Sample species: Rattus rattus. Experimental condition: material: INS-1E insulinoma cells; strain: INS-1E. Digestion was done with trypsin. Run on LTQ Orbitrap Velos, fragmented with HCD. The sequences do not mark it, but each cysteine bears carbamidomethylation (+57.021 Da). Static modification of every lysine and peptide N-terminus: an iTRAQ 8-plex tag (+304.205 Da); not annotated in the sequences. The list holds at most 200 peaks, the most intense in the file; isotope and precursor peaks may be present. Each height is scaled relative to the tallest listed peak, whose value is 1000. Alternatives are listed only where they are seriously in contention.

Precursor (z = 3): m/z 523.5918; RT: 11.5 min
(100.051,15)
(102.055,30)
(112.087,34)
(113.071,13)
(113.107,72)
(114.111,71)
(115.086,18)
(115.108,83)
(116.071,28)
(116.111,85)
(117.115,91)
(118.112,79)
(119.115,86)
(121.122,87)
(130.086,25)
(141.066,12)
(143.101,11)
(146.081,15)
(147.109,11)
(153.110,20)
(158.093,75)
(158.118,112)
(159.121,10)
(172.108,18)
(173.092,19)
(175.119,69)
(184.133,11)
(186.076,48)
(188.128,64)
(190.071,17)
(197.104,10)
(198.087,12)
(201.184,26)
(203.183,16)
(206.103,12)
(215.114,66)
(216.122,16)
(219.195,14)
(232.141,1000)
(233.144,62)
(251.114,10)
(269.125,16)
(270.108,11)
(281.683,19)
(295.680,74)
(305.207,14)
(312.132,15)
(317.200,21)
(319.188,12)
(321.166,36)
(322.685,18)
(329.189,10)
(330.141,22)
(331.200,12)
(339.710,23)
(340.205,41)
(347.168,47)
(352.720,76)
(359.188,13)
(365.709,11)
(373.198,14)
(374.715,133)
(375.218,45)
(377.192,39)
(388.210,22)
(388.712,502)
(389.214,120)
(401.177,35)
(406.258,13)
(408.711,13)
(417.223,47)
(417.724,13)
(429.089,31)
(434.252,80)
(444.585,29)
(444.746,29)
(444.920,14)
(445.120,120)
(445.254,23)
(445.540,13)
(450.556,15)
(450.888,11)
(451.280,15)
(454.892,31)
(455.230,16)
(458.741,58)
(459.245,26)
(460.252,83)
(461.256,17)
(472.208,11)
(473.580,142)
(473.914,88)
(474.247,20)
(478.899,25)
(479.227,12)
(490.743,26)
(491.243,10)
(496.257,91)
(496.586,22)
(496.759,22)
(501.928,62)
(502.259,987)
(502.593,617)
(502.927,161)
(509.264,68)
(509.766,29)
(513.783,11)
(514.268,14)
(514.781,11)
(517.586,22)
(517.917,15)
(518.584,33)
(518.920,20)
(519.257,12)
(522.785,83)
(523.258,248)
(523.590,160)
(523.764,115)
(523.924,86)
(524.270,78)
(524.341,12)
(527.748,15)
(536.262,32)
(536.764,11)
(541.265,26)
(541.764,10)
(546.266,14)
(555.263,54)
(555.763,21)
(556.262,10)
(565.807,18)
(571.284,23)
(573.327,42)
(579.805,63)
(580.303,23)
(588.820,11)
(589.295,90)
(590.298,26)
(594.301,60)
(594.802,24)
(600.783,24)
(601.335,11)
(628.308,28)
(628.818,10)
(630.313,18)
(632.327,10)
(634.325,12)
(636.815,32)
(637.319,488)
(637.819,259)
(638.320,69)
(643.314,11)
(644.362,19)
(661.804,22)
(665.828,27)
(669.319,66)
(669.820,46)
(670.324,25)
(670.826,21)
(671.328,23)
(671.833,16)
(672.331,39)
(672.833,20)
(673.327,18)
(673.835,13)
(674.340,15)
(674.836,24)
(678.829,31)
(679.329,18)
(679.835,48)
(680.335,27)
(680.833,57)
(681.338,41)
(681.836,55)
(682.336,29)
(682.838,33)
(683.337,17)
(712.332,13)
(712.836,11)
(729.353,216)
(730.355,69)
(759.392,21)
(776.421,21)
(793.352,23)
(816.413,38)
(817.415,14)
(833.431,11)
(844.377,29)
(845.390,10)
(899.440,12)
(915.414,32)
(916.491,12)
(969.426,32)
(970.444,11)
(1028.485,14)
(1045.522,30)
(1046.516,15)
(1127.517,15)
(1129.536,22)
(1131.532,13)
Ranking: {"ERAN[Deamidated]GM[Oxidation]ELDGR": "probable, 95%"}
Modifications: deamidation on N4 and oxidation on M6; Precursor mass error: -2.0 ppm; Bond coverage: 10 of 10; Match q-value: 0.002; Precursor neutral mass: 1567.754 Da; Residues whose order the peaks leave open: none
Matched peaks: 232.14 -> y2, 502.26 -> p-CH4SO^3+, 502.59 -> p-CH4SO^3+ iso1, 388.71 -> b4^2+, 729.35 -> y7-CH4SO, 502.93 -> p-CH4SO^3+ iso2, 523.59 -> p^3+, 389.21 -> b4^2+ iso1, 117.12 -> tag reporter, 589.30 -> y5, 121.12 -> tag reporter, 119.12 -> tag reporter, 523.92 -> p^3+ iso1, 116.11 -> tag reporter, 460.25 -> y4, 115.11 -> tag reporter, 434.25 -> b1, 118.11 -> tag reporter, 158.09 -> y1-NH3, 295.68 -> b2^2+, 113.11 -> tag reporter, 114.11 -> tag reporter, 730.36 -> y7-CH4SO iso1, 175.12 -> y1, 215.11 -> y2-NH3, 669.32 -> b9^2+, 233.14 -> y2 iso1, 555.26 -> b7^2+, 347.17 -> y3, 417.22 -> b5^2+, 669.82 -> b9^2+ iso1, 573.33 -> b2-NH3, 672.33 -> y6-CH4SO, 816.41 -> b5-NH3, 112.09 -> immonium R-NH3, 915.41 -> y9-CH4SO, 1045.52 -> b7-CH4SO, 102.06 -> immonium E, 844.38 -> y8-CH4SO, 490.74 -> b6^2+, 590.30 -> y5 iso1, 670.32 -> b9^2+ iso2, 793.35 -> y7, 571.28 -> y5-H2O, 330.14 -> y3-NH3, 517.59 -> p-H2O^3+, 759.39 -> b4-NH3, 670.83 -> b9^2+ iso3, 555.76 -> b7^2+ iso1, 776.42 -> b4, 644.36 -> b3-NH3, 673.33 -> y6-CH4SO iso1, 322.69 -> b3-NH3^2+, 461.26 -> y4 iso1, 517.92 -> p-H2O^3+ iso1, 674.34 -> y6-CH4SO iso2, 1046.52 -> b7-CH4SO iso1, 817.42 -> b5-NH3 iso1, 406.26 -> a1, 417.72 -> b5^2+ iso1, 408.71 -> b5-NH3^2+, 916.49 -> b6-CH4SO, 331.20 -> b3^2+, 556.26 -> b7^2+ iso2, 491.24 -> b6^2+ iso1, 845.39 -> y8-CH4SO iso1